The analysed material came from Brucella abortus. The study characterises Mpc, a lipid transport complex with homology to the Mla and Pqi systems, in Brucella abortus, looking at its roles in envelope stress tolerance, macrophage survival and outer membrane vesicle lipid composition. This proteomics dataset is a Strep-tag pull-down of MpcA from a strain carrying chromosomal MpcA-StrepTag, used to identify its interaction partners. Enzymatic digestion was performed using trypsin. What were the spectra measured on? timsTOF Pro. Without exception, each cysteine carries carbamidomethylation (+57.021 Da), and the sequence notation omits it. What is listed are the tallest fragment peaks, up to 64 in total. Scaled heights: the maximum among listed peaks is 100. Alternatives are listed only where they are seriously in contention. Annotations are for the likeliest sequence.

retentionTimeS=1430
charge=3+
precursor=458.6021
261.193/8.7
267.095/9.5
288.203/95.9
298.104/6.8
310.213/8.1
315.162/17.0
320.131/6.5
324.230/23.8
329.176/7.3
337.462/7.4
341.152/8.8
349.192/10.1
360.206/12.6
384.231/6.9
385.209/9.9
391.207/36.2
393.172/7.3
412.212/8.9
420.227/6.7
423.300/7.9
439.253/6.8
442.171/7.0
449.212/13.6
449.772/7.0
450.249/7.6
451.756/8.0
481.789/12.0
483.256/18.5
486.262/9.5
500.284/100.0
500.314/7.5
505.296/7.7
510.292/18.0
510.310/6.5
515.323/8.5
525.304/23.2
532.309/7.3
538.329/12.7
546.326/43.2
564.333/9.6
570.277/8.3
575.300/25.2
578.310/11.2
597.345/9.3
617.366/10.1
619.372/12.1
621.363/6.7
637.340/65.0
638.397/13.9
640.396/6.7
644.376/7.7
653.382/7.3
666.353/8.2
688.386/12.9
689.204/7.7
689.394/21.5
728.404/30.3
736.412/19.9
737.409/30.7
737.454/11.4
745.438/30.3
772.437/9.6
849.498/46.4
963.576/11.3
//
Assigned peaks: y2 288.203 | y4 500.284 | y5 637.340 | y6 736.412 | y7 849.498 | y8++ 481.789 | b3 315.162 | b4 412.212 | b5 525.304 | b6 638.397 | b7 737.454 | y4-NH3 483.256 | b6-NH3 621.363 | internal PII 324.230 | internal DPII 439.253 | internal VHPD 449.212
Proposed peptides:
1) KADPIIVHPDIR (99%)
Modifications: none; Molecular formula: C62H104N18O17; Calculated mass: 1372.7827 Da; Error: +1.3 ppm; Explained intensity: 45%; Cleavages seen: 7 of 11; Protein: 3-methylmercaptopropionyl-CoA dehydrogenase (BruAb2_0437, Q578S3); Neutral mass: 1372.784 Da